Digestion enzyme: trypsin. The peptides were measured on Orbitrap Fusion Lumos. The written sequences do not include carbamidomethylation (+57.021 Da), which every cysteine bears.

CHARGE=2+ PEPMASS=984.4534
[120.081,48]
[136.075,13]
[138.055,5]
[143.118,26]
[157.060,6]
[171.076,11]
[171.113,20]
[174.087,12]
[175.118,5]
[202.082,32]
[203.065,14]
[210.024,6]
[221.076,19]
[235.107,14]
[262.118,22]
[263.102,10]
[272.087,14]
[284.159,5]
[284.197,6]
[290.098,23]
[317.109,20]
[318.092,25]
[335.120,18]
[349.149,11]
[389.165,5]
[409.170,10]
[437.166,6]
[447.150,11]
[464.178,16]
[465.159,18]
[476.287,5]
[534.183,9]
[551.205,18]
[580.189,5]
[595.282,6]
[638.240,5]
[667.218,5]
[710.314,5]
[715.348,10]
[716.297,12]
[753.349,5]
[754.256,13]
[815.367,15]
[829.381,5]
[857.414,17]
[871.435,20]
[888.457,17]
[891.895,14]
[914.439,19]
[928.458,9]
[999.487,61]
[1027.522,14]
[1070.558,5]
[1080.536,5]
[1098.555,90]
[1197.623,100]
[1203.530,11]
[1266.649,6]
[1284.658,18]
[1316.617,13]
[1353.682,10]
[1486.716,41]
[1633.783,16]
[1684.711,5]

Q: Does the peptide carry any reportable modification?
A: No reportable modification.

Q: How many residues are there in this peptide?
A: Residues: 18.

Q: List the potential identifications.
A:
- GILGYTEHQVVSSDFNSD: 0.99

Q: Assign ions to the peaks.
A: 1197.623 is b(11), 1098.555 is b(10), 999.487 is b(9), 120.081 is Imm-F, 1486.716 is b(14), 202.082 is internal-NS, 143.118 is a(2), 318.092 is y(3)-NH3, 290.098 is internal-SSD, 262.118 is internal-FN, 171.113 is b(2), 871.435 is b(8), 317.109 is y(3)-H2O, 221.076 is y(2), 335.120 is y(3), 1284.658 is b(12), 465.159 is y(4)-NH3, 1633.783 is b(15), 464.178 is y(4)-H2O, 272.087 is internal-SSD-H2O, 235.107 is internal-DF-CO, 203.065 is y(2)-H2O, 754.256 is y(7)-NH3, 136.075 is Imm-Y, 174.087 is internal-NS-CO, 349.149 is internal-FNS, 1353.682 is b(13)-H2O, 263.102 is internal-DF, 284.197 is b(3), 437.166 is internal-SSDF, 1266.649 is b(12)-H2O, 580.189 is y(5)-NH3, 1070.558 is a(10), 389.165 is internal-VSSD, 1684.711 is y(15), 667.218 is y(6)-NH3

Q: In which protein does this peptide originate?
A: Glyceraldehyde-3-phosphate dehydrogenase (GAPDH, P04406), residues 272 to 289.